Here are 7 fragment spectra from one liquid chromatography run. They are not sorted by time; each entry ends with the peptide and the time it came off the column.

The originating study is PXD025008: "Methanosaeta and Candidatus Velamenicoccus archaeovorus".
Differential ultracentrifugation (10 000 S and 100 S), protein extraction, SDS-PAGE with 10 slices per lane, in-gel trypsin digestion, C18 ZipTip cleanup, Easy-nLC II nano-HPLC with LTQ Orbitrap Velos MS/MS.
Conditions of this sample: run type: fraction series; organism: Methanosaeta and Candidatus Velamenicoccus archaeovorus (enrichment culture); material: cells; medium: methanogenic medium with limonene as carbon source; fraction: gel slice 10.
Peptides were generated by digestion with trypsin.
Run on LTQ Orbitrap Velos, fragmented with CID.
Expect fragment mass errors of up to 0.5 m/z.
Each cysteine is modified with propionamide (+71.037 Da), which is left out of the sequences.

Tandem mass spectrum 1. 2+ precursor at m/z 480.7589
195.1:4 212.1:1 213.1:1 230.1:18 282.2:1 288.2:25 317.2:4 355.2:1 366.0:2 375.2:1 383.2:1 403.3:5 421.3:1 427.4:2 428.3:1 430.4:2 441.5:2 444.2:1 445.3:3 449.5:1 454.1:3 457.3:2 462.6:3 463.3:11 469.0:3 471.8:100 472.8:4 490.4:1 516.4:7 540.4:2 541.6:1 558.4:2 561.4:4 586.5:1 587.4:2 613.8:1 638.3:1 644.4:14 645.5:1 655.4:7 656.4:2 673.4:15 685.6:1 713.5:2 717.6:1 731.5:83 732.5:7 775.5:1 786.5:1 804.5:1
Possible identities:
1. TQSGAIDIR [very strong, 99%]
Assignments:
- 230.1: b2
- 288.2: y2
- 317.2: b3
- 403.3: y3
- 445.3: b5
- 471.8: p-H2O++
- 516.4: y4
- 558.4: b6
- 587.4: y5
- 644.4: y6
- 645.5: y6 isotope
- 655.4: b7-H2O
- 673.4: b7
- 713.5: y7-H2O
- 731.5: y7
- 732.5: y7 isotope
Eluted at 21.2 min

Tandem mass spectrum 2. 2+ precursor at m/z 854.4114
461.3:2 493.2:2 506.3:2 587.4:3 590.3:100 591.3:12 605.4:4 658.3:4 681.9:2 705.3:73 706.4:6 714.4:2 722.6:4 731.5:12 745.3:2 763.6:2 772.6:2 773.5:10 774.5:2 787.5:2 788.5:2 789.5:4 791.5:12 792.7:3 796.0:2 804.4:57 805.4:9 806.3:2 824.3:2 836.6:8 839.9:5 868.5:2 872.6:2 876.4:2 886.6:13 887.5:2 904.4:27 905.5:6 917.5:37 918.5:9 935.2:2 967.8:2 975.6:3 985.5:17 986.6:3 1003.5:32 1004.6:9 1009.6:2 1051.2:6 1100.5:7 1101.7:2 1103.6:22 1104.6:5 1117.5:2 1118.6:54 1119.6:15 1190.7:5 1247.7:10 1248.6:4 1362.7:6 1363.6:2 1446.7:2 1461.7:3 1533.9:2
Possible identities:
1. FVVDGSWIVDPGCSR [very strong, 99%]
Assignments:
- 461.3: b4
- 493.2: y4
- 590.3: y5
- 591.3: y5 isotope
- 605.4: b6
- 705.3: y6
- 706.4: y6 isotope
- 731.5: y13++
- 773.5: b7-H2O
- 774.5: b7-H2O isotope
- 791.5: b7
- 804.4: y7
- 805.4: y7 isotope
- 886.6: b8-H2O
- 887.5: b8-H2O isotope
- 904.4: b8
- 905.5: b8 isotope
- 917.5: y8
- 918.5: y8 isotope
- 985.5: b9-H2O
- 986.6: b9-H2O isotope
- 1003.5: b9
- 1004.6: b9 isotope
- 1100.5: b10-H2O
- 1101.7: b10-H2O isotope
- 1103.6: y9
- 1104.6: y9 isotope
- 1118.6: b10
- 1119.6: b10 isotope
- 1190.7: y10
- 1247.7: y11
- 1248.6: y11 isotope
- 1362.7: y12
- 1363.6: y12 isotope
- 1446.7: b13
- 1461.7: y13
Eluted at 64.5 min

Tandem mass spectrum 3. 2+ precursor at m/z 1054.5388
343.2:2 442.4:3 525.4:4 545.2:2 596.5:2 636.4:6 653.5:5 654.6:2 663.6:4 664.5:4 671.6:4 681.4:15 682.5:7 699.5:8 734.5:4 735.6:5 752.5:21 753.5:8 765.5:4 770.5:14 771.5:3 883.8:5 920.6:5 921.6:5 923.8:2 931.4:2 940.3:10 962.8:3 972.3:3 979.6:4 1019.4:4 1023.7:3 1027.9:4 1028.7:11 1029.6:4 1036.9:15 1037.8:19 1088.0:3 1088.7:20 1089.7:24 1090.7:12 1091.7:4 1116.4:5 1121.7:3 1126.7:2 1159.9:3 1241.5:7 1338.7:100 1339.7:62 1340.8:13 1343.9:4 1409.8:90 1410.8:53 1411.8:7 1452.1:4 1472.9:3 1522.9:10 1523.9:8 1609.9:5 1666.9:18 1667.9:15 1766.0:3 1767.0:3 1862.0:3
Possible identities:
1. TQLVGSIAPDFTLETTADTK [very strong, 99%]
Assignments:
- 343.2: b3
- 442.4: b4
- 636.4: y6
- 671.6: a7
- 681.4: b7-H2O
- 699.5: b7
- 752.5: b8-H2O
- 765.5: y7
- 770.5: b8
- 771.5: b8 isotope
- 940.3: y18++
- 979.6: y9
- 1126.7: y10
- 1241.5: y11
- 1338.7: y12
- 1339.7: y12 isotope
- 1343.9: b13
- 1409.8: y13
- 1410.8: y13 isotope
- 1472.9: b14
- 1522.9: y14
- 1523.9: y14 isotope
- 1609.9: y15
- 1666.9: y16
- 1667.9: y16 isotope
- 1766.0: y17
- 1767.0: y17 isotope
- 1862.0: y18-NH3
Eluted at 62.3 min

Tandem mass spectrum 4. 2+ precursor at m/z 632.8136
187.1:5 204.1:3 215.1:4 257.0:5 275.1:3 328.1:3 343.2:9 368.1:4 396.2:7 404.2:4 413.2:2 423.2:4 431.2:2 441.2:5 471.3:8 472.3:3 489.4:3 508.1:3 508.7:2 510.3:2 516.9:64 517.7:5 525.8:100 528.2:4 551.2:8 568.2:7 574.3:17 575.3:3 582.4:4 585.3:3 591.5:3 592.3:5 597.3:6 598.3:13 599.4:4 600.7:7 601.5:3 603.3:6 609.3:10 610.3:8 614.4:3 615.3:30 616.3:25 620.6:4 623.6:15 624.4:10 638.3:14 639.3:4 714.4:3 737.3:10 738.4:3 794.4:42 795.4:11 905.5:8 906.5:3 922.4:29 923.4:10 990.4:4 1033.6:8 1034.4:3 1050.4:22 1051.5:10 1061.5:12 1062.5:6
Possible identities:
1. TIQQGVSM(+15.99)EAGK [very strong, 99%]
Assignments:
- 204.1: y2
- 215.1: b2
- 275.1: y3
- 343.2: b3
- 404.2: y4
- 471.3: b4
- 472.3: b4 isotope
- 510.3: b5-H2O
- 516.9: y10-H2O++
- 525.8: y10++
- 528.2: b5
- 551.2: y5
- 582.4: y11++
- 609.3: b6-H2O
- 623.6: p-H2O++
- 638.3: y6
- 639.3: y6 isotope
- 714.4: b7
- 737.3: y7
- 738.4: y7 isotope
- 794.4: y8
- 795.4: y8 isotope
- 922.4: y9
- 923.4: y9 isotope
- 990.4: b9
- 1050.4: y10
- 1051.5: y10 isotope
- 1061.5: b10
- 1062.5: b10 isotope
Eluted at 17.1 min

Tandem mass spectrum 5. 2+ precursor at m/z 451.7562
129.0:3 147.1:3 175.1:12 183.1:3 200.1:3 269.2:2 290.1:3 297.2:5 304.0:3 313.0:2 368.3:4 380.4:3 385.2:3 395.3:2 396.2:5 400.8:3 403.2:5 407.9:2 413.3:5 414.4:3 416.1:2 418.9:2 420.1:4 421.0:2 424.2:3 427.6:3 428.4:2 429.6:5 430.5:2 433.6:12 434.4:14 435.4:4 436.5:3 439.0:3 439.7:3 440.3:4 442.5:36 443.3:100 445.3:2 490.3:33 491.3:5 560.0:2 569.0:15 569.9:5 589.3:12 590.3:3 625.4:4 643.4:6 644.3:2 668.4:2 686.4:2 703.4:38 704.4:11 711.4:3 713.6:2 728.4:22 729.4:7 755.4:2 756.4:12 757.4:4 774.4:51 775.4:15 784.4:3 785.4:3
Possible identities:
1. KANVSLDR [very strong, 99%]
Assignments:
- 175.1: y1
- 183.1: b2-NH3
- 200.1: b2
- 290.1: y2
- 297.2: b3-NH3
- 395.3: b4-H2O
- 396.2: b4-NH3
- 403.2: y3
- 413.3: b4
- 442.5: p-H2O++
- 490.3: y4
- 491.3: y4 isotope
- 589.3: y5
- 590.3: y5 isotope
- 686.4: y6-NH3
- 703.4: y6
- 704.4: y6 isotope
- 711.4: b7-NH3
- 728.4: b7
- 729.4: b7 isotope
- 756.4: y7-H2O
- 774.4: y7
- 775.4: y7 isotope
Eluted at 10.1 min

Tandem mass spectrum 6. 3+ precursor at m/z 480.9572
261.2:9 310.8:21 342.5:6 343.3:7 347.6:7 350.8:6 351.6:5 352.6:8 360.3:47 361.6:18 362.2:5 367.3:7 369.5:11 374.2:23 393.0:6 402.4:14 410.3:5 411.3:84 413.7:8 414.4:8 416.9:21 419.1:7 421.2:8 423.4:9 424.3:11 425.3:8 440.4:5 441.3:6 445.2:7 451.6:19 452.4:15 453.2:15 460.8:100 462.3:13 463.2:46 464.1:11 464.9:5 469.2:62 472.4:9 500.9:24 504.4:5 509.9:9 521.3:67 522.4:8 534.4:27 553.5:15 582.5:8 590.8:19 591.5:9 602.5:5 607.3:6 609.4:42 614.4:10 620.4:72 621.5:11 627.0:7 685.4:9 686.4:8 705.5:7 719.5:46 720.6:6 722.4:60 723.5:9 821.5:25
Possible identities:
1. QVNVPAIVVFLNK [very strong, 99%]
Assignments:
- 261.2: y2
- 310.8: y5++
- 360.3: y6++
- 374.2: y3
- 402.4: b8-H2O++
- 411.3: b8++
- 416.9: y7++
- 441.3: b4
- 460.8: b9++
- 500.9: y9++
- 504.4: y4-NH3
- 521.3: y4
- 522.4: y4 isotope
- 534.4: b10++
- 590.8: b11++
- 609.4: b6
- 620.4: y5
- 621.5: y5 isotope
- 719.5: y6
- 720.6: y6 isotope
- 722.4: b7
- 723.5: b7 isotope
- 821.5: b8
Eluted at 69.9 min

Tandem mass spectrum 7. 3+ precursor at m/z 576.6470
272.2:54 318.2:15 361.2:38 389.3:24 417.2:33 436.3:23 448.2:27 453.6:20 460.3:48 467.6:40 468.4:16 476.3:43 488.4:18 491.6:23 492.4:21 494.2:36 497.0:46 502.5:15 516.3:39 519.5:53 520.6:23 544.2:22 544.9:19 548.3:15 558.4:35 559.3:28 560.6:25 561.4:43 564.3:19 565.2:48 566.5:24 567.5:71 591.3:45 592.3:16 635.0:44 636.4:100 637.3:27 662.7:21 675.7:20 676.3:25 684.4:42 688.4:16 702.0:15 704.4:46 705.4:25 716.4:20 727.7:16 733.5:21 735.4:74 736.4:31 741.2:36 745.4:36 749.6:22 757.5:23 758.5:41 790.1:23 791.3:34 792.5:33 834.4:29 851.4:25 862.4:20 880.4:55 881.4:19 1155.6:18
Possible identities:
1. VISLNDVNQGDLVSVR [very strong, 99%]
Assignments:
- 272.2: a3
- 361.2: y3
- 460.3: y4
- 494.2: y9++
- 544.2: y10++
- 635.0: b12++
- 684.4: b13++
- 688.4: y6
- 741.2: b7
- 745.4: y7
- 758.5: y14++
- 1155.6: b11
Eluted at 54.6 min